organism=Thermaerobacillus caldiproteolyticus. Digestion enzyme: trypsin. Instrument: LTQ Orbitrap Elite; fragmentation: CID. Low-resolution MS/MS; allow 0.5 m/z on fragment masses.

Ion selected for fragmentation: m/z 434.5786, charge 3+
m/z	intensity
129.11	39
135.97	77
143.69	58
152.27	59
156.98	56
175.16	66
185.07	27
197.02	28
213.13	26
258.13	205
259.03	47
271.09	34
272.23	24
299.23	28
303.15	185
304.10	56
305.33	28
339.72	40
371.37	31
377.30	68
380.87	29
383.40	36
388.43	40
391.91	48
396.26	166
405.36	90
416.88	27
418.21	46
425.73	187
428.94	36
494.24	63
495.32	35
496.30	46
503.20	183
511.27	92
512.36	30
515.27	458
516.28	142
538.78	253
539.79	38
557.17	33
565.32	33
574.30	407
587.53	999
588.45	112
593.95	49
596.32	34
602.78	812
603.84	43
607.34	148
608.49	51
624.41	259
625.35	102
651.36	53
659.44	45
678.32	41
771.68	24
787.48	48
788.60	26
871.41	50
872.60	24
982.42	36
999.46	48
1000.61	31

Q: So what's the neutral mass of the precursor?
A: That works out to 1300.714 Da: (m/z − 1.00728) × 3.

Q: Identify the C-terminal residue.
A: The residue is arginine (R).

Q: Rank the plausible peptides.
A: KPVGELYPDKR - 99%

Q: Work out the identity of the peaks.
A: 587.53 y10^2+ | 515.27 y4 | 624.41 b6 | 538.78 y9^2+ | 258.13 y4^2+ | 303.15 y2 | 396.26 y6^2+ | 607.34 b6-17 | 516.28 y4 iso1 | 625.35 b6 iso1 | 511.27 b5 | 135.97 immonium Y | 175.16 y1 | 494.24 b5-17 | 608.49 b6-17 iso1 | 999.46 b9 | 787.48 b7 | 418.21 y3 | 678.32 y5 | 339.72 y5^2+ | 1000.61 b9 iso1 | 512.36 b5 iso1 | 788.60 b7 iso1

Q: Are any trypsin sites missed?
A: Missed sites: 1, after K10.

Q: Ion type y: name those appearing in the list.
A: y1, y2, y3, y4, y5, y6, y9 and y10.

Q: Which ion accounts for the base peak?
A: m/z 587.53 is labelled y10^2+, which refers to the last 10 residues (PVGELYPDKR), charge 2+.

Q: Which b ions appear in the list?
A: b5, b6, b7 and b9.